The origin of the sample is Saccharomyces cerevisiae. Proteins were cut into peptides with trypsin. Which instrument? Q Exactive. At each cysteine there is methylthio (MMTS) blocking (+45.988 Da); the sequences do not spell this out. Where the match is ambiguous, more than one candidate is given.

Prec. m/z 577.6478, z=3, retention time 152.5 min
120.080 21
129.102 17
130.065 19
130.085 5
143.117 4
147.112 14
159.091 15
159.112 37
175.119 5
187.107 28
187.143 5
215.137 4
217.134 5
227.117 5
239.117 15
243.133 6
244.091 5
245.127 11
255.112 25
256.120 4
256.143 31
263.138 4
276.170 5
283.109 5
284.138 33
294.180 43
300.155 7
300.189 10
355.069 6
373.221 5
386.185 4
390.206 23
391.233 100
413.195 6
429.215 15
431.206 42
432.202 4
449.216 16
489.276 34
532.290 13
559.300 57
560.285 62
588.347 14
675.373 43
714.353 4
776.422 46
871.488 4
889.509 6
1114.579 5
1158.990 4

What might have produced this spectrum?
SVLEGIDQLTSVVSQR
Posterior probability: 99%

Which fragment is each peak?
776.422 [y7]; 675.373 [y6]; 159.112 [a2]; 489.276 [y4]; 187.107 [b2]; 390.206 [y3]; 588.347 [y5]; 300.189 [b3]; 300.155 [internal LEG]; 889.509 [y8]; 1114.579 [y10-H2O]; 175.119 [y1]; 714.353 [b7]; 871.488 [y8-H2O]

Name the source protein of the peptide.
Protein-lysine N-methyltransferase EFM1 (EFM1, P38732), residues 372 to 387.

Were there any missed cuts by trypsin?
Zero.

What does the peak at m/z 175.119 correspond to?
That peak, m/z 175.119, is y1: the last residue (R), charge 1+.

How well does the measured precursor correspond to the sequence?
Expected m/z 577.6476; deviation +0.3 ppm.